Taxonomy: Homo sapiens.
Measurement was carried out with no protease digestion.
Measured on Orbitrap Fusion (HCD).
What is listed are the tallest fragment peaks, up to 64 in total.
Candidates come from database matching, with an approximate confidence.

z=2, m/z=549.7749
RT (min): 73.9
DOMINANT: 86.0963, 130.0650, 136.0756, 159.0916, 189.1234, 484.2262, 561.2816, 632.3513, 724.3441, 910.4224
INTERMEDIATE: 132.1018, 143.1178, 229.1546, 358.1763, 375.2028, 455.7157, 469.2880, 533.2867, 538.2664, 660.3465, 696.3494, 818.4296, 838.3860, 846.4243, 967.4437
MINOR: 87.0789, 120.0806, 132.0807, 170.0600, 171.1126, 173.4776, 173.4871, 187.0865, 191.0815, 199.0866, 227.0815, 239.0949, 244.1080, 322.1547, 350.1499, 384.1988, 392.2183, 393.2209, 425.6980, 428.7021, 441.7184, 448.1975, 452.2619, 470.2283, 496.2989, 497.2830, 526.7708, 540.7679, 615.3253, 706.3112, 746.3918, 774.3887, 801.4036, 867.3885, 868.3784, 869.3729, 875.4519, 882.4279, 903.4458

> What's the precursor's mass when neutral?
Computed: 1097.535 Da. Method: (m/z − 1.00728) × 2.

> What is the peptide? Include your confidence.
RM[Oxidation]SGIYWGL (0.99)

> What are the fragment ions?
132.1018 y1 | 189.1234 y2 | 375.2028 y3 | 538.2664 y4 | 448.1975 b4 | 561.2816 b5 | 724.3441 b6 | 910.4224 b7 | 455.7157 b7²⁺ | 967.4437 b8 | 484.2262 b8²⁺ | 171.1126 y2-H2O | 384.1988 b4-CH4SO | 497.2830 b5-CH4SO | 660.3465 b6-CH4SO | 846.4243 b7-CH4SO | 903.4458 b8-CH4SO | 533.2867 a5 | 696.3494 a6 | 882.4279 a7 | 540.7679 prec-H2O²⁺ | 244.1080 int(WG) | 322.1547 int(YW-CO) | 350.1499 int(YW) | 86.0963 imm(L/I) | 136.0756 imm(Y) | 159.0916 imm(W)

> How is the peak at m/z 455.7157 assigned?
Ion: b7²⁺. m/z: 455.7157. Corresponds to the first 7 residues (RMSGIYW), charge 2+.

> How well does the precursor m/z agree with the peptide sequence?
Referenced to the computed m/z of 549.7737, the error is +2.2 ppm.

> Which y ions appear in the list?
y1, y2, y3 and y4.